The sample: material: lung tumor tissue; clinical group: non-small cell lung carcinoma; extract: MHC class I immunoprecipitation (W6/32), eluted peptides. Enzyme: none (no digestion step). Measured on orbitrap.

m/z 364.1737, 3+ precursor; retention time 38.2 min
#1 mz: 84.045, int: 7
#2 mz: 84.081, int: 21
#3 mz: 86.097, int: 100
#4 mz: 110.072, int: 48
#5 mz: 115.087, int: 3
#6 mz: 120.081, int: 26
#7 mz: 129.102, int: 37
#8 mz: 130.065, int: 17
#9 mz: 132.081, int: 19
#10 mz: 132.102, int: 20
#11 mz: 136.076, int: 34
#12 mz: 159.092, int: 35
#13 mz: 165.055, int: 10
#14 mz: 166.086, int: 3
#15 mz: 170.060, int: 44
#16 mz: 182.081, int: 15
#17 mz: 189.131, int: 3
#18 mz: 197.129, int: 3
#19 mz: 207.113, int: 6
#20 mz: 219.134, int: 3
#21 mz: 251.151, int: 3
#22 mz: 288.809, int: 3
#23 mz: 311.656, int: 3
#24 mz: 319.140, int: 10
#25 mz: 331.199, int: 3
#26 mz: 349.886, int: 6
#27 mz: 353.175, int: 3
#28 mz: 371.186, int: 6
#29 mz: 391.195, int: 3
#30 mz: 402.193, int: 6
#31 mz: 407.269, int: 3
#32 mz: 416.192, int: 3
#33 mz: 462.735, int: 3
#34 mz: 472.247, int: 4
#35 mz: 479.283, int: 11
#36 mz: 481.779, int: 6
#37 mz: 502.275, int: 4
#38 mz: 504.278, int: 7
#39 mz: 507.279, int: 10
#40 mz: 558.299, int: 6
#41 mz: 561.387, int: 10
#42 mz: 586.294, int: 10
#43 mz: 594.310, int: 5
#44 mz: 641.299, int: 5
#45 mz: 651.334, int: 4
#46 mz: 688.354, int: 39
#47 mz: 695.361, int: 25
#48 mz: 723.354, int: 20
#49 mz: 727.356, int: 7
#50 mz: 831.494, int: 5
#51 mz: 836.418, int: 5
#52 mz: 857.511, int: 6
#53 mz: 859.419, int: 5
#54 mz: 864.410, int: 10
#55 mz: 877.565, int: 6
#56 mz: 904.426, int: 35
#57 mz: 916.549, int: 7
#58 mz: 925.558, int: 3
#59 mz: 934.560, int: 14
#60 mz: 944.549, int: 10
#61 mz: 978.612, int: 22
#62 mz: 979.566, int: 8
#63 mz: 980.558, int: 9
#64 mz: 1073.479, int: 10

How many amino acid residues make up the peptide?
9 residues long.

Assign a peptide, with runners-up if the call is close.
WTDGRGVHY - confident, 99%

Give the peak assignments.
110.072 -> immonium H, 136.076 -> immonium Y, 159.092 -> immonium W, 182.081 -> y1, 319.140 -> y2, 402.193 -> y7(2+), 688.354 -> y6, 904.426 -> y8

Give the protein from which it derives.
Macrophage mannose receptor 1 (MRC1, P22897), residues 1022 to 1030.

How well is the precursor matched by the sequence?
Taking 364.1737 as the calculated m/z, the error equals +0.1 ppm.